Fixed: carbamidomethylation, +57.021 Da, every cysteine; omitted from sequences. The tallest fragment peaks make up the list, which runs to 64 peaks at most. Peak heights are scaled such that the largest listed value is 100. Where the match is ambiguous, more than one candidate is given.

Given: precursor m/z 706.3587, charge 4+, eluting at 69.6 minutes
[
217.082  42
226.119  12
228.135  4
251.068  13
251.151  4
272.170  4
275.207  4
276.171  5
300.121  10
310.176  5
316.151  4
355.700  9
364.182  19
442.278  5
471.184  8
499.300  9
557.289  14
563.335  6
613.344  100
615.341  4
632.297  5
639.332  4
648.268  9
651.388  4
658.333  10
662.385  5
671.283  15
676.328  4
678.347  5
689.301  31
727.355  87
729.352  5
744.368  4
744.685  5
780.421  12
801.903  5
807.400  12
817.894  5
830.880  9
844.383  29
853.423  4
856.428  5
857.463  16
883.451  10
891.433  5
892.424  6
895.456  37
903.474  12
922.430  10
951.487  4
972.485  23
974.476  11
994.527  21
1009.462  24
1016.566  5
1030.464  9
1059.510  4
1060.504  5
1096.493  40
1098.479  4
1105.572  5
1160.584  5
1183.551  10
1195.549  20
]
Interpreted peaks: 275.207 = y2 +KK, 651.388 = y5 +TQF, 780.421 = y6 +E, 895.456 = y7 +D, 994.527 = y8 +V, 817.894 = y14++, 442.278 = b4, 499.300 = b5 +G, 613.344 = b6 +N, 355.700 = b7++ +P, 857.463 = b8 +F, 972.485 = b9 +D, 1059.510 = b10 +S, 801.903 = b15++, 892.424 = b24+++, 1105.572 = y9-NH3, 974.476 = y17-NH3++, 676.328 = internal PFDSKT
Putative peptide: SRVVGNPFDSKTEQGPQVDETQFKK as its M+1 isotope 85%
Modifications: none
Backbone bonds with an ion: 15 of 24
Protein: Aldehyde dehydrogenase, mitochondrial (ALDH2, P05091)
Protein positions: 345-369
Order not shown by the fragments: S1-V4, T12-G15, P16-Q17, T21-F23

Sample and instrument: Taxon: Homo sapiens. Recorded for this sample: material: colon mucosa biopsy; clinical group: rheumatoid arthritis, gastrointestinal healthy; method: label-free LC-MS/MS, Q Exactive Plus, positive DDA. Cleavage enzyme: trypsin. These are HCD spectra.